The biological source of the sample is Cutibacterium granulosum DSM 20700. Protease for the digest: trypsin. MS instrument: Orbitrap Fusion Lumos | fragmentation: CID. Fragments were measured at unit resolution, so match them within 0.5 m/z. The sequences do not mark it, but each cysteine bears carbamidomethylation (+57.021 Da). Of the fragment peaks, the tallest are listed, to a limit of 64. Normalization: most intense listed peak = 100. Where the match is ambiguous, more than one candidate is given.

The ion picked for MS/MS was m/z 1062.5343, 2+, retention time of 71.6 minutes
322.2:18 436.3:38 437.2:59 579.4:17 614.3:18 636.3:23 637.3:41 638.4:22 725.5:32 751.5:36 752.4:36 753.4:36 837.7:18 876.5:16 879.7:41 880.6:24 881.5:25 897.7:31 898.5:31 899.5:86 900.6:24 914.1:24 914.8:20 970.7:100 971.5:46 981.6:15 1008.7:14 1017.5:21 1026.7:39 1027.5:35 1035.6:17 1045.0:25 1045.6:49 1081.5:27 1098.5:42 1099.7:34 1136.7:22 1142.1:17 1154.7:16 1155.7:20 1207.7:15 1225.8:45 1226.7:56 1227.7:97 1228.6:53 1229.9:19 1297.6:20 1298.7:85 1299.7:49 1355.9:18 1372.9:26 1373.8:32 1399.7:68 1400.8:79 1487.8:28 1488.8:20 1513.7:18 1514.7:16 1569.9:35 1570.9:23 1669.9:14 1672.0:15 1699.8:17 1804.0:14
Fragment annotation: 322.2 = y2 | 437.2 = y3 | 614.3 = y10^2 | 637.3 = y5 | 638.4 = y5 isotope | 725.5 = b7 | 881.5 = y7-18 | 897.7 = b9 | 899.5 = y7 | 900.6 = y7 isotope | 914.1 = y16^2 | 970.7 = y8 or y17^2 | 1008.7 = b10-18 | 1026.7 = b10 | 1081.5 = y9-17 | 1098.5 = y9 | 1099.7 = y9 isotope | 1136.7 = b11-18 | 1154.7 = b11 | 1207.7 = b12-18 | 1225.8 = b12 | 1227.7 = y10 | 1228.6 = y10 isotope | 1298.7 = y11 | 1299.7 = y11 isotope | 1355.9 = b13-17 | 1372.9 = b13 | 1399.7 = y12 | 1487.8 = b14 | 1488.8 = b14 isotope | 1569.9 = y14 | 1570.9 = y14 isotope | 1669.9 = b16-18
Call: ALIEQGLTAEQAFDSIN(deam)FR
Posterior probability: 95%
Monoisotopic mass: 2123.0535 Da
Backbone bonds with an ion: 12 of 18
Measured neutral mass: 2123.054 Da